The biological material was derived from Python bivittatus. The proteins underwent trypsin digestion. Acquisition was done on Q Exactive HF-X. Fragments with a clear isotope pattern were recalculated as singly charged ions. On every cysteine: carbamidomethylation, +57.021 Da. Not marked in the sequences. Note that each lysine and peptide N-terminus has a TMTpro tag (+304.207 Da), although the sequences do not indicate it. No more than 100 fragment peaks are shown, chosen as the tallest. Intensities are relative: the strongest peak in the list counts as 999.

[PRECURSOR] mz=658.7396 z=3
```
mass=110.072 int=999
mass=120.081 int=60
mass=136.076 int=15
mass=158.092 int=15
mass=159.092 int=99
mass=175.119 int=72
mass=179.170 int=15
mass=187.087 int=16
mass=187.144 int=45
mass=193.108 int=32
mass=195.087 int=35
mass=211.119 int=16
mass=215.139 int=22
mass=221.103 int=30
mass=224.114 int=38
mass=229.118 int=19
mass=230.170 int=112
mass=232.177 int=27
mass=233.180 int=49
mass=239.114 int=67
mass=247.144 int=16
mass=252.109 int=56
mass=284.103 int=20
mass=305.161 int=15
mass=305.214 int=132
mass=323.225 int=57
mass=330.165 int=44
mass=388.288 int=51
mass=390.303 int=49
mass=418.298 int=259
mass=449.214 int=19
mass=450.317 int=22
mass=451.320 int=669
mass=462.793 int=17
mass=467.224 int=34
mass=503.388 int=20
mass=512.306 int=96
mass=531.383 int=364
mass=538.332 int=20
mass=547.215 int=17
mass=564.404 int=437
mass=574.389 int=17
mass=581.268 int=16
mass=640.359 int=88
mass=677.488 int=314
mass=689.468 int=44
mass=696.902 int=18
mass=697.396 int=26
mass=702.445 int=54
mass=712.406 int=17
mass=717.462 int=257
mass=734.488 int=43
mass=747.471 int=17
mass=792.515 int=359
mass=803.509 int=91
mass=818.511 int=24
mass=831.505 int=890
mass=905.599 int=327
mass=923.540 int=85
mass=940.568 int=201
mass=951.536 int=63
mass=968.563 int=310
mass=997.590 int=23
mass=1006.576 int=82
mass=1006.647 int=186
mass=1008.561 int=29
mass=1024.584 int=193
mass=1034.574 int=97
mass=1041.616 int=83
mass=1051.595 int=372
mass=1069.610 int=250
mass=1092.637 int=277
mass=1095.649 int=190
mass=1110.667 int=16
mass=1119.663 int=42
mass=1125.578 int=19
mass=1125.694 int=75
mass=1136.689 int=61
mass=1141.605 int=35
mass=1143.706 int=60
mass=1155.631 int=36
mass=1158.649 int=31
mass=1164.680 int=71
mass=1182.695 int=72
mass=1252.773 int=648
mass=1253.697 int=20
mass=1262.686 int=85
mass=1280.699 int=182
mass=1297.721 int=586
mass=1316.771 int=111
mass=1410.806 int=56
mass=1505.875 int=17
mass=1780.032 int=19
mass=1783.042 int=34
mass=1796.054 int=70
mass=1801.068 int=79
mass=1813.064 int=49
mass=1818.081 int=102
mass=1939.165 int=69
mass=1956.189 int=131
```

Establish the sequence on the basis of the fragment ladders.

The precursor has m/z 658.7396 and charge 3+, which gives a neutral mass of 1973.197 Da.

Reading the y ions from the C-terminus, with water plus a proton (19.018) as the start:
y1 451.320: +432.302 = K(+304.21)
y2 564.404: +113.084 = L/I
y3 677.488: +113.084 = L/I
y4 792.515: +115.027 = D
y5 905.599: +113.084 = L/I
y6 1006.647: +101.048 = T
y7 1143.706: +137.059 = H
Step from the final y ion to the whole peptide (MH+): 830.50 = an open gap

b-ion series, N-terminus onward, starting at 1.007 (a proton):
b1 418.298: +417.291 = L/I with the terminal +304.21
b2 531.383: +113.085 = L/I
b3 717.462: +186.079 = W
b4 831.505: +114.043 = N
b5 968.563: +137.058 = H
b6 1069.610: +101.047 = T
b7 1182.695: +113.085 = L/I
b8 1297.721: +115.026 = D
b9 1410.806: +113.085 = L/I
Beyond the last b ion, up to the whole peptide (MH+, less water): 545.39 = a gap that fits K(+304.21) + L/I (order open)

The peptide assignment is LLWNHTLDLLK, for which the calculated mass is 1973.196 Da. The masses do not tell L from I, so that choice is not read from the ladders.

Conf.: 99%
Peak labels: 110.072 = imm(H); 831.505 = b4; 451.320 = y1; 1297.721 = b8; 564.404 = y2; 1051.595 = b6-H2O; 531.383 = b2; 792.515 = y4; 905.599 = y5; 677.488 = y3; 968.563 = b5; 418.298 = b1; 717.462 = b3; 1069.610 = b6; 940.568 = a5; 1006.647 = y6; 1280.699 = b8-NH3; 305.214 = whole tag; 159.092 = imm(W); 803.509 = a4; 640.359 = b8-H2O 2+; 1041.616 = a6; 1125.694 = y7-H2O; 1182.695 = b7; 1164.680 = b7-H2O; 239.114 = int HT; 951.536 = b5-NH3; 1143.706 = y7; 1410.806 = b9; 252.109 = int NH; 390.303 = a1; 187.144 = int TL-CO; 689.468 = a3; 330.165 = int TLD; 224.114 = int NH-CO; 467.224 = int HTLD; 221.103 = int HT-H2O; 697.396 = b9-NH3 2+; 215.139 = int TL; 503.388 = a2; 229.118 = int LD; 696.902 = b9-H2O 2+; 1505.875 = b10-H2O; 211.119 = int HT-CO